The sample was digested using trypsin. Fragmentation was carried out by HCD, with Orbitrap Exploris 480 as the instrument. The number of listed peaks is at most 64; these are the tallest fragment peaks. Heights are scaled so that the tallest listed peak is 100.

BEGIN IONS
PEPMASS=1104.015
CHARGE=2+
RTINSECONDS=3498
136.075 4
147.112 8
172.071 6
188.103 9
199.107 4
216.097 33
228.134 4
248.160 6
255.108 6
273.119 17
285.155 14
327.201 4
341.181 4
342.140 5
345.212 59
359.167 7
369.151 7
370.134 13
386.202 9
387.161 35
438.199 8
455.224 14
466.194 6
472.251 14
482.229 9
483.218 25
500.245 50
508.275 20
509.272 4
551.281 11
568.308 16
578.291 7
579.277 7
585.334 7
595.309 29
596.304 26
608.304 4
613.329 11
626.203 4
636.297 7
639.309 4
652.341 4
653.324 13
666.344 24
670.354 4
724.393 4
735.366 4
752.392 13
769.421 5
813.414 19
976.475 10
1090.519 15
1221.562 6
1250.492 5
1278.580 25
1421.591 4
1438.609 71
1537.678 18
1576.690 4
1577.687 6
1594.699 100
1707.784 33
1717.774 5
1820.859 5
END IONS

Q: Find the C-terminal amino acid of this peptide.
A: Lysine [K].

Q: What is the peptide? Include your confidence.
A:
1) NTGNLLGVC(+57.02)GMNYFASYPTK (high)

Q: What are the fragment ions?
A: 1594.699 -> y14; 1438.609 -> y12; 345.212 -> y3; 500.245 -> b5; 387.161 -> b4; 1707.784 -> y15; 216.097 -> b2; 595.309 -> y5; 596.304 -> b6-NH3; 483.218 -> b5-NH3; 1278.580 -> y11; 666.344 -> y6; 508.275 -> y4; 813.414 -> y7; 1537.678 -> y13; 273.119 -> b3; 1090.519 -> y9; 472.251 -> a5; 285.155 -> internal GNL; 370.134 -> b4-NH3; 653.324 -> b7-NH3; 752.392 -> b8-NH3; 613.329 -> b6; 976.475 -> y8; 386.202 -> internal TGNL; 188.103 -> a2; 147.112 -> y1; 585.334 -> a6; 369.151 -> b4-H2O; 359.167 -> a4; 1577.687 -> y14-NH3; 248.160 -> y2; 1221.562 -> y10; 172.071 -> internal GN; 255.108 -> b3-H2O; 1820.859 -> y16; 769.421 -> b8; 228.134 -> internal NL; 1421.591 -> y12-NH3; 327.201 -> y3-H2O; 199.107 -> internal PT; 136.075 -> Y immonium; 670.354 -> b7; 652.341 -> b7-H2O; 1576.690 -> y14-H2O

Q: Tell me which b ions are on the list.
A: b2, b3, b4, b5, b6, b7 and b8.

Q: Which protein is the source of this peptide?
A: P34 probable thiol protease (P22895, Glycine max), residues 338 to 357 (shared; other genes: 1).

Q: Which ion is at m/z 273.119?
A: The signal at m/z 273.119 is annotated b3: the first 3 residues (NTG), charge 1+.